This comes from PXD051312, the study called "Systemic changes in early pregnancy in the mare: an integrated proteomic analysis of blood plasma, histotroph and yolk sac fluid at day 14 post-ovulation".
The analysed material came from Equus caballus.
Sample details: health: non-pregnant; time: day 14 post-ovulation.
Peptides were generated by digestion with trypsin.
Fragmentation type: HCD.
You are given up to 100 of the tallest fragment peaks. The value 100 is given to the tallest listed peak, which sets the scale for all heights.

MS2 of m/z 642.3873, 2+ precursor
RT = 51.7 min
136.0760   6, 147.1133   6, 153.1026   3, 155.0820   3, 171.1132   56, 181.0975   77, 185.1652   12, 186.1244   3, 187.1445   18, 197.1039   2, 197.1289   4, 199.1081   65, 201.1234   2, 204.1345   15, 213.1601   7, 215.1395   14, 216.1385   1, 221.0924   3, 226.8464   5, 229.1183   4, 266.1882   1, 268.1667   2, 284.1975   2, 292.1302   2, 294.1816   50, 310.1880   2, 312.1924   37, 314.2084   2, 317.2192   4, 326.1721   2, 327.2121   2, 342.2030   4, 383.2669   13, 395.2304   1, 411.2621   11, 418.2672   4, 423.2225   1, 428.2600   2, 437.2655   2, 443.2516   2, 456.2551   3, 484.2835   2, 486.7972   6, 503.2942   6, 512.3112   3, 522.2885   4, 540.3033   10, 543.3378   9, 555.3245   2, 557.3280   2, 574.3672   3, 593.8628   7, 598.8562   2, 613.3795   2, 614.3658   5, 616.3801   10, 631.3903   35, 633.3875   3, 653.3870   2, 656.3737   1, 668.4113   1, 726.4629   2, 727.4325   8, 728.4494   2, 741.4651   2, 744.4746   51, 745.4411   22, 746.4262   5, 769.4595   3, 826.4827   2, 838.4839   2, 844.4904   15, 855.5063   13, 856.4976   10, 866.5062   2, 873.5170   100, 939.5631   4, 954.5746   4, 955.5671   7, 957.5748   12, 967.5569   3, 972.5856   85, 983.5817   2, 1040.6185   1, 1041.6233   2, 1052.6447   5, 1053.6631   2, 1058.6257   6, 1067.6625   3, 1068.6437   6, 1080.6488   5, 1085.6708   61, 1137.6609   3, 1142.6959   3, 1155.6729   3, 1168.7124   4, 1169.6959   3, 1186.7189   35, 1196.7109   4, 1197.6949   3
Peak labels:
m/z 147.11: y1
m/z 204.13: y2
m/z 317.22: y3
m/z 418.27: y4
m/z 574.37: y5
m/z 631.39: y6
m/z 744.47: y7
m/z 873.52: y8
m/z 437.27: y8(2+)
m/z 972.59: y9
m/z 486.80: y9(2+)
m/z 1085.67: y10
m/z 543.34: y10(2+)
m/z 1186.72: y11
m/z 593.86: y11(2+)
m/z 199.11: b2
m/z 312.19: b3
m/z 411.26: b4
m/z 540.30: b5
m/z 653.39: b6
m/z 866.51: b8
m/z 967.56: b9
m/z 484.28: b9(2+)
m/z 1080.65: b10
m/z 1137.66: b11
m/z 186.12: y2-H2O
m/z 613.38: y6-H2O
m/z 614.37: y6-NH3
m/z 726.46: y7-H2O
m/z 855.51: y8-H2O
m/z 856.50: y8-NH3
m/z 428.26: y8-H2O(2+)
m/z 954.57: y9-H2O
m/z 955.57: y9-NH3
m/z 1067.66: y10-H2O
m/z 1068.64: y10-NH3
m/z 1168.71: y11-H2O
m/z 1169.70: y11-NH3
m/z 181.10: b2-H2O
m/z 294.18: b3-H2O
m/z 522.29: b5-H2O
m/z 171.11: a2
m/z 284.20: a3
m/z 383.27: a4
m/z 512.31: a5
m/z 939.56: a9
m/z 1052.64: a10
m/z 633.39: parent-H2O(2+)
m/z 185.17: int(LV-CO)
m/z 187.14: int(TL-CO)
m/z 197.13: int(TL-H2O)
m/z 201.12: int(VE-CO)
m/z 213.16: int(LV)
m/z 215.14: int(TL)
m/z 229.12: int(VE)
m/z 314.21: int(TLV)
m/z 327.21: int(IGR)
m/z 342.20: int(LVE)
m/z 443.25: int(TLVE)
m/z 456.26: int(EIGR)
Peptide matches:
- PTLVEIGRTLGK: 99%
Chemical formula: C57H102N16O17
Monoisotopic mass: 1282.7609 Da
Mass error: -0.7 ppm
Matched intensity: 85%
Protein's organism: Equus caballus